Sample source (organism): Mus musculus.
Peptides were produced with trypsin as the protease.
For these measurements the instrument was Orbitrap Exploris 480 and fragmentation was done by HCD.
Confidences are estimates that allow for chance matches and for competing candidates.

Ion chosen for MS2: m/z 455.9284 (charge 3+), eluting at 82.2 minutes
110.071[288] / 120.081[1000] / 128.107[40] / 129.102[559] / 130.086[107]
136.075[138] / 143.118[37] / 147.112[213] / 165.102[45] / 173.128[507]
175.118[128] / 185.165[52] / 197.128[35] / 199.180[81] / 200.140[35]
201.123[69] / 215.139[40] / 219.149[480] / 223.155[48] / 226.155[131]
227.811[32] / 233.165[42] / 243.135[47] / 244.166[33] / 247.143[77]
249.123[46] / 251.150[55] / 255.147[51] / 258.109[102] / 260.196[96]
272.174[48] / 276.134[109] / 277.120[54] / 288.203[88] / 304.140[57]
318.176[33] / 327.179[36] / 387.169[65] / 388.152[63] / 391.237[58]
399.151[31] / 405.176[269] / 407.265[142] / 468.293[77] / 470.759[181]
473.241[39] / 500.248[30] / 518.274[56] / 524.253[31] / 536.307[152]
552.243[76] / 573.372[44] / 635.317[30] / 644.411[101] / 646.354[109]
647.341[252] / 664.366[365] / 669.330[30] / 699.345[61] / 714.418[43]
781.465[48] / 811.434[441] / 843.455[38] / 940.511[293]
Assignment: SIPKPEGDLKGPK
Est. probability: 0.99
Formula: C61H104N16O19; Share of listed intensity explained: 27%; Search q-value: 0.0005; From protein: AHNAK nucleoprotein (Ahnak, E9Q616); Position in protein: 4318-4330; Observed mass: 1364.763 Da; Specificity: one end was not made by the enzyme; Order not shown by the fragments: S1-I2, P3-K4, G7-G11
Peak identities:
110.071[288] [?] / 120.081[1000] [?] / 128.107[40] [?] / 129.102[559] [y1-H2O+] / 130.086[107] [y1-NH3+]
136.075[138] [?] / 143.118[37] [?] / 147.112[213] [y1+] / 165.102[45] [?] / 173.128[507] [a2+]
175.118[128] [?] / 185.165[52] [?] / 197.128[35] [?] / 199.180[81] [?] / 200.140[35] [?]
201.123[69] [b2+] / 215.139[40] [?] / 219.149[480] [?] / 223.155[48] [?] / 226.155[131] [y2-H2O+]
227.811[32] [?] / 233.165[42] [?] / 243.135[47] [?] / 244.166[33] [y2+] / 247.143[77] [?]
249.123[46] [?] / 251.150[55] [?] / 255.147[51] [?] / 258.109[102] [?] / 260.196[96] [?]
272.174[48] [?] / 276.134[109] [?] / 277.120[54] [?] / 288.203[88] [?] / 304.140[57] [?]
318.176[33] [b6-NH3++] / 327.179[36] [?] / 387.169[65] [?] / 388.152[63] [?] / 391.237[58] [?]
399.151[31] [?] / 405.176[269] [?] / 407.265[142] [?] / 468.293[77] [?] / 470.759[181] [y9++]
473.241[39] [?] / 500.248[30] [?] / 518.274[56] [?] / 524.253[31] [?] / 536.307[152] [?]
552.243[76] [?] / 573.372[44] [?] / 635.317[30] [?] / 644.411[101] [?] / 646.354[109] [?]
647.341[252] [?] / 664.366[365] [?] / 669.330[30] [?] / 699.345[61] [?] / 714.418[43] [y7+]
781.465[48] [?] / 811.434[441] [?] / 843.455[38] [y8+] / 940.511[293] [y9+]